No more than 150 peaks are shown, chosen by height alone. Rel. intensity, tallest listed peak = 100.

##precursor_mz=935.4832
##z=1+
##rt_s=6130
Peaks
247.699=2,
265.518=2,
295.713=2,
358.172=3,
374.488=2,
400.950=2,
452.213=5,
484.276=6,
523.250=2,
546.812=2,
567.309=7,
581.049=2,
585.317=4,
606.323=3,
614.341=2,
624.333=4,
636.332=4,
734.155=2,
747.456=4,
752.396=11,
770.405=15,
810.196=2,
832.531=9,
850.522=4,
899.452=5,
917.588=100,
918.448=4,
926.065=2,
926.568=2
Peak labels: 452.21 -> y4; 523.25 -> y5 +A; 636.33 -> y6 +L; 484.28 -> b5; 585.32 -> b6 +T; 770.41 -> b8 +GQ; 567.31 -> b6-18; 624.33 -> b7-18; 752.40 -> b8-18; 918.45 -> precursor-17; 358.17 -> internal-ATGQ
Likeliest peptide: EVALATGQF, confident, 98%
Chemical formula: C42H66N10O14; Precursor mass error: -0.1 ppm; Bond coverage: 5 of 8; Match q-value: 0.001; Precursor neutral mass: 934.476 Da; Residues whose order the peaks leave open: E1-A3, G7-Q8

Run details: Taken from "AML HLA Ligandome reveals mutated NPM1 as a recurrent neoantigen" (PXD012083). The sample comes from Homo sapiens. Recorded for this sample: material: peripheral blood mononuclear cells; clinical group: acute myeloid leukemia; extract: HLA-bound peptides (immunoprecipitation). Protease digestion: not performed. Frag. method: CID.